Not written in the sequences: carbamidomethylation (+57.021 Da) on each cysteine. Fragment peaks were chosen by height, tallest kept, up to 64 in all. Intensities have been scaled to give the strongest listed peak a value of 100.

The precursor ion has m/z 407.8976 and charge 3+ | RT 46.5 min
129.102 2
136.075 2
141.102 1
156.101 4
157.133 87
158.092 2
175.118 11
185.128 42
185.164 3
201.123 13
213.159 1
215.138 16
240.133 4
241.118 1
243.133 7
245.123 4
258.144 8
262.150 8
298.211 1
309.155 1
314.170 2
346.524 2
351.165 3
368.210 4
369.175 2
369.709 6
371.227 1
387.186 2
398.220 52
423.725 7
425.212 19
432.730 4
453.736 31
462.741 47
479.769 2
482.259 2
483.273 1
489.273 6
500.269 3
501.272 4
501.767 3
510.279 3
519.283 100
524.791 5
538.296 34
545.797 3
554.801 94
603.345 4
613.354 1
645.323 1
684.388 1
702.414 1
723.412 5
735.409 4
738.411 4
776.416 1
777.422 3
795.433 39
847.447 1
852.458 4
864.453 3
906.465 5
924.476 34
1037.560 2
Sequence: LALEGK(lac)LYSR (70%); else none of these (30%)
Neutral mass: 1220.671 Da
Peak assignments: 136.08 Y immonium; 157.13 a2; 158.09 y1-NH3; 175.12 y1; 185.13 b2; 215.14 internal-LE-CO; 243.13 internal-LE; 245.12 y2-NH3; 258.14 internal-GK(lac); 262.15 y2; 298.21 b3; 314.17 internal-ALE; 346.52 y8^3; 369.18 internal-EGK(lac)-H2O; 369.71 y5^2; 371.23 internal-GK(lac)L; 387.19 internal-EGK(lac); 398.22 y6^2; 425.21 y3; 453.74 y7-H2O^2; 462.74 y7^2; 500.27 internal-LEGK(lac); 510.28 y8-H2O^2; 519.28 y8^2; 538.30 y4; 545.80 y9-H2O^2; 554.80 y9^2; 684.39 b6; 738.41 y5; 777.42 y6-H2O; 795.43 y6; 906.47 y7-H2O; 924.48 y7; 1037.56 y8

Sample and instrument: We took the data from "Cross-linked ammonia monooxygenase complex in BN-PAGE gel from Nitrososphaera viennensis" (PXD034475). Organism of origin: Nitrososphaera viennensis EN76. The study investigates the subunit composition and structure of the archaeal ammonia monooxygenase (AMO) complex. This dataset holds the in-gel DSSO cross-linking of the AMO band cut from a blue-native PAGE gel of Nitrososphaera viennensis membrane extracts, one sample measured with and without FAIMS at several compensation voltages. Experimental condition: strain: EN76; material: membrane protein complex (ammonia monooxygenase band); treatment: DSSO cross-linking; medium: freshwater medium with ammonium chloride and pyruvate, continuous culture; extract: DDM membrane extract, BN-PAGE band 7. Digested with trypsin. MS/MS on Q Exactive HF, fragmentation by HCD.